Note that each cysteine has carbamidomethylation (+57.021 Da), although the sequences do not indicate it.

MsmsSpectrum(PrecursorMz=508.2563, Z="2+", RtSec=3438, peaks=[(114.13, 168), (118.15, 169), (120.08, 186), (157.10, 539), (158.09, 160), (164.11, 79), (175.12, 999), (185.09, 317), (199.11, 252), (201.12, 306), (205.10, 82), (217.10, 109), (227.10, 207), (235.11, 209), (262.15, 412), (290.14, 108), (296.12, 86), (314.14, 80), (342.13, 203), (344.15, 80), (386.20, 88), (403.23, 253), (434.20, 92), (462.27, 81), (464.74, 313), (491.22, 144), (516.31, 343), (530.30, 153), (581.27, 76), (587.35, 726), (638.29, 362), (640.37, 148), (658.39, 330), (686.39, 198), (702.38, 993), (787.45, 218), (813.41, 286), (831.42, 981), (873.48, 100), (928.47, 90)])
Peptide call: SPEDALLDR 99%
Mods: none; Formula: C42H70N12O17; Calculated mass: 1014.4982 Da; Bonds covered: 8 of 8; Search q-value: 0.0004; Protein match: A-kinase anchor protein 9 (Akap9, Q70FJ1); Order not fixed by the main ion series: none
Identified fragments: y1 at 175.12 | y6 at 702.38 | y7 at 831.42 | y5 at 587.35 | a2 at 157.10 | y4 at 516.31 | b2 at 185.09 | y8++ at 464.74 | y7-H2O at 813.41 | y3 at 403.23 | int PE-CO at 199.11 | int PE at 227.10 | int PED at 342.13 | y1-NH3 at 158.09 | y2 at 290.14 | y8 at 928.47 | y3-NH3 at 386.20 | b3-H2O at 296.12 | b3 at 314.14

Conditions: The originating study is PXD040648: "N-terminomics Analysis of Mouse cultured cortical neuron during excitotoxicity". The sample material stems from Mus musculus. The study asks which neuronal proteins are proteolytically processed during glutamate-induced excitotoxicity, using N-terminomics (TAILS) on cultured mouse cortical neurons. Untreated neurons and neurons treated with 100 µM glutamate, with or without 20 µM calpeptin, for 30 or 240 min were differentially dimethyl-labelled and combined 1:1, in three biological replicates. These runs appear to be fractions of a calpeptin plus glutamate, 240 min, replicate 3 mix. The sample: strain: C57BL/6; material: primary cortical neurons (embryonic, 7 days in vitro); medium: neurobasal medium with B27; extract: N-terminal peptide enrichment (TAILS); fraction: fraction 1. The peptides come from proteins digested with trypsin. These are HCD spectra acquired on LTQ Orbitrap.